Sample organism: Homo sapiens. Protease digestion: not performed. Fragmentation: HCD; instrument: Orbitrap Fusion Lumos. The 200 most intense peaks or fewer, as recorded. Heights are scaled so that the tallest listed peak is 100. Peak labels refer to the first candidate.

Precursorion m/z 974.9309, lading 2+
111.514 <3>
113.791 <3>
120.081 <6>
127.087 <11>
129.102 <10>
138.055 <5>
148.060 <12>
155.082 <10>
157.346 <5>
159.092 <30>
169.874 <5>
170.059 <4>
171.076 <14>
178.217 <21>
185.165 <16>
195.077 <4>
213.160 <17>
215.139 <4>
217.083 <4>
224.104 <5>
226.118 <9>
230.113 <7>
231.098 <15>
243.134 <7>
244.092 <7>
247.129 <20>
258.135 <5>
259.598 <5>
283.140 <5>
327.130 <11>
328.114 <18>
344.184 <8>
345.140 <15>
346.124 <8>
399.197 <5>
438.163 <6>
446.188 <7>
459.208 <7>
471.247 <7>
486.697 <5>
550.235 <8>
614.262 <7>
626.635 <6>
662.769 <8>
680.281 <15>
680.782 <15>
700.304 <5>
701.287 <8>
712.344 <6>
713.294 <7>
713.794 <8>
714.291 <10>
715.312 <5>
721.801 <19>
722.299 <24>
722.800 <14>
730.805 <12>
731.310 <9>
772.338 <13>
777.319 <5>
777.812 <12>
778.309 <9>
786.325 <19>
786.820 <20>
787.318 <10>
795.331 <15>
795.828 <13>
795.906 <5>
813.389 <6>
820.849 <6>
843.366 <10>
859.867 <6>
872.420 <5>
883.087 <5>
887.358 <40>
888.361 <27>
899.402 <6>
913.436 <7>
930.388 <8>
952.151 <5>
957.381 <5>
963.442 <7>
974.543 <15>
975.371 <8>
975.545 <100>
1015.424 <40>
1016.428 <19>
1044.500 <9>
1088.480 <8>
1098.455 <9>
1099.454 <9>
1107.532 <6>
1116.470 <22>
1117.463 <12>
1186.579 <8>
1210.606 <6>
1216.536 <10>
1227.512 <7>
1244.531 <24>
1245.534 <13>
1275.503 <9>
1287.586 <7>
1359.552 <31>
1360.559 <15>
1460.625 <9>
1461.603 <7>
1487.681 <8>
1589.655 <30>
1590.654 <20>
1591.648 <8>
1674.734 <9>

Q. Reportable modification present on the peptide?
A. Negative.

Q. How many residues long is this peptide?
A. The peptide has 16 residues.

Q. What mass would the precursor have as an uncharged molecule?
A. 1947.847 Da, found by subtracting 1.00728 from the m/z and multiplying the difference by 2.

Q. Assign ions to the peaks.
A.
148.060,y1
159.092,Imm-W
185.165,internal LV-CO
213.160,internal LV
215.139,internal EL-CO
217.083,internal DT
230.113,internal QT
231.098,internal TE
243.134,internal EL
244.092,internal DQ
247.129,y2
327.130,internal DQT-H2O
328.114,internal DTE-H2O
344.184,internal TEL
345.140,internal DQT
346.124,internal DTE
446.188,internal TQDT
459.208,internal DTEL
471.247,b3
680.281,b11++
680.782,b11++ isotope
721.801,b12-H2O++
722.299,b12-NH3++
722.800,b12-NH3++ isotope
730.805,b12++
731.310,b12++ isotope
772.338,b6
786.325,b13-H2O++
786.820,b13-H2O++ isotope
787.318,b13-H2O++ 2nd isotope
795.331,b13++
795.828,b13++ isotope
887.358,b7
888.361,b7 isotope
1015.424,b8
1016.428,b8 isotope
1088.480,a9
1098.455,b9-H2O
1099.454,b9-H2O isotope
1116.470,b9
1216.536,a10
1227.512,b10-NH3
1244.531,b10
1245.534,b10 isotope
1359.552,b11
1360.559,b11 isotope
1589.655,b13
1590.654,b13 isotope
1591.648,b13 2nd isotope

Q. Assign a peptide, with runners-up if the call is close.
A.
1. WQRDGEDQTQDTELVE	very strong, 99%

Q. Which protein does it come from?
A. HLA class I histocompatibility antigen, A alpha chain (HLA-A, P04439), residues 241 to 256 (shared; other genes: 3).

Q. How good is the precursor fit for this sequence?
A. The theoretical m/z is 974.9296, which gives an error of +1.3 ppm.

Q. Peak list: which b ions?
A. b3, b6, b7, b8, b9, b10, b11, b12 and b13.